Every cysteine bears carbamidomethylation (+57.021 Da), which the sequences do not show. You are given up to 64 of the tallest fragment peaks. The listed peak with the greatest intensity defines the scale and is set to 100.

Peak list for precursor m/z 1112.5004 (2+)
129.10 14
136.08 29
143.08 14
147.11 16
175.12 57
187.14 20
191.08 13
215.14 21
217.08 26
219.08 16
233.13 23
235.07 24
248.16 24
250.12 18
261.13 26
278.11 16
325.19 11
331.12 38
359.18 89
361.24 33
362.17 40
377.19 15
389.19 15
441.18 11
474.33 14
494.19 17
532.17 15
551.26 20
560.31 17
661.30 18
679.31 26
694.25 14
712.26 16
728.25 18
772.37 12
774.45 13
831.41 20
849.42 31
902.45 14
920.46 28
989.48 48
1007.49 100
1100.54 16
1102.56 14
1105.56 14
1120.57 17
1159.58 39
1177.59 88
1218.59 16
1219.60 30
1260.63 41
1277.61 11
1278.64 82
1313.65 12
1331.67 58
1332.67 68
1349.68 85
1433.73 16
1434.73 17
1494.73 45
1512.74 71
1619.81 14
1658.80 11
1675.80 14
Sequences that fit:
1. SMSENYYATGLSAGIQSSW[+15.9949]R: 0.45
2. SMSENYYATGISAGIQSSW[+15.9949]R: 0.45
The sequence fits with Ile and with Leu.
Observed mass: 2222.986 Da
Annotated peaks, taking the likeliest candidate: {"y1": 175.12, "y2": 377.19, "y4": 551.26, "y5": 679.31, "y7": 849.42, "y8": 920.46, "y9": 1007.49, "y10": 1120.57, "y11": 1177.59, "y12": 1278.64, "y13": 1349.68, "y14": 1512.74, "y15": 1675.80, "b2": 219.08, "b6": 712.26, "y2-18": 359.18, "y5-18": 661.30, "y7-18": 831.41, "y8-18": 902.45, "y9-18": 989.48, "y10-18": 1102.56, "y11-18": 1159.58, "y12-18": 1260.63, "y13-18": 1331.67, "y14-18": 1494.73, "b5-17": 532.17, "b6-18": 694.25, "a2": 191.08, "a3": 278.11, "int. SE": 217.08, "int. SEN": 331.12, "int. NYY": 441.18, "int. SENY": 494.19, "Imm-Y": 136.08, "y13-18 M+1": 1332.67}

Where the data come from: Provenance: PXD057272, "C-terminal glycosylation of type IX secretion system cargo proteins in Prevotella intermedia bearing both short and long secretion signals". Taxon: Prevotella intermedia ATCC 25611 = DSM 20706. Sample details: strain: ATCC 25611; medium: brain-heart infusion and tryptic soy broth with hemin, vitamin K and cysteine; time: 24 h growth. Enzyme used for proteolysis: trypsin. Measured on Orbitrap Fusion Lumos.